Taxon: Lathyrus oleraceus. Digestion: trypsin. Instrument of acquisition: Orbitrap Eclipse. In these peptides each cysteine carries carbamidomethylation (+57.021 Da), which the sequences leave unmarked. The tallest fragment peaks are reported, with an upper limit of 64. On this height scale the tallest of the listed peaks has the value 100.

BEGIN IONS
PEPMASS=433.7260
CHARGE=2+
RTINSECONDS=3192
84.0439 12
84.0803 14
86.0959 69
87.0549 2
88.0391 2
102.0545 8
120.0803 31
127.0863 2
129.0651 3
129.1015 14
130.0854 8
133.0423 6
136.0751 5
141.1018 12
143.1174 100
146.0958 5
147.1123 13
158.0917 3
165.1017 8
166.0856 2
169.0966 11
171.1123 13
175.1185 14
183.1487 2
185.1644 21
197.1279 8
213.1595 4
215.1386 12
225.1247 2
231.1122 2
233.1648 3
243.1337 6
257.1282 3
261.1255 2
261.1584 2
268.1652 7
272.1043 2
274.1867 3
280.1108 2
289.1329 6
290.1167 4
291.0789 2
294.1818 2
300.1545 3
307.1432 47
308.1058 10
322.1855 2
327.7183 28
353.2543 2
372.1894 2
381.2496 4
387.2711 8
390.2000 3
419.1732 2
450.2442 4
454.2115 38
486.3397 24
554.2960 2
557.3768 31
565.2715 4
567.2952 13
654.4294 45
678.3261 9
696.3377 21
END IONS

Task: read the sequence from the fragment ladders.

The precursor m/z of 433.7260 at charge 2+ translates to a neutral mass of 865.437 Da.

With water plus a proton (19.018) as the starting point, the y ladder from the C-terminus reads:
y1 147.1123: +128.0945 = K
y2 307.1432: +160.0309 = C(+57.02)
y3 454.2115: +147.0683 = F
y4 567.2952: +113.0837 = L/I
y5 696.3377: +129.0425 = E
Gap from the last y ion to MH+: 170.11 = a gap consistent with A + V, or G + L/I

b ladder from the N-terminus, baseline proton = 1.007:
b2 171.1123: +170.1050 = a gap consistent with A + V, or G + L/I
b3 300.1545: +129.0422 = E

These steps get as far as (170.1050 Da)ELFCK, leaving the gaps open. L stands for leucine or isoleucine, which have the same mass.

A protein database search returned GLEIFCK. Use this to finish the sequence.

The gap of 170.1050 is GL, calculated 170.106.
Its calculated mass is 865.437 Da, and the precursor gives 865.437.

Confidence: high
Peak annotations: 84.0439 E-H2O immonium, 84.0803 K-NH3 immonium, 86.0959 L/I immonium, 102.0545 E immonium, 120.0803 F immonium, 129.1015 y1-H2O, 130.0854 y1-NH3, 133.0423 C(cam) immonium, 143.1174 a2, 147.1123 y1, 171.1123 b2, 215.1386 int LE-CO, 225.1247 int LE-H2O, 233.1648 int IF-CO, 243.1337 int LE, 261.1584 int IF, 280.1108 int FC-CO, 289.1329 y2-H2O, 290.1167 y2-NH3, 300.1545 b3, 307.1432 y2, 308.1058 int FC, 372.1894 int EIF-H2O, 390.2000 int EIF, 454.2115 y3, 567.2952 y4, 678.3261 y5-H2O, 696.3377 y5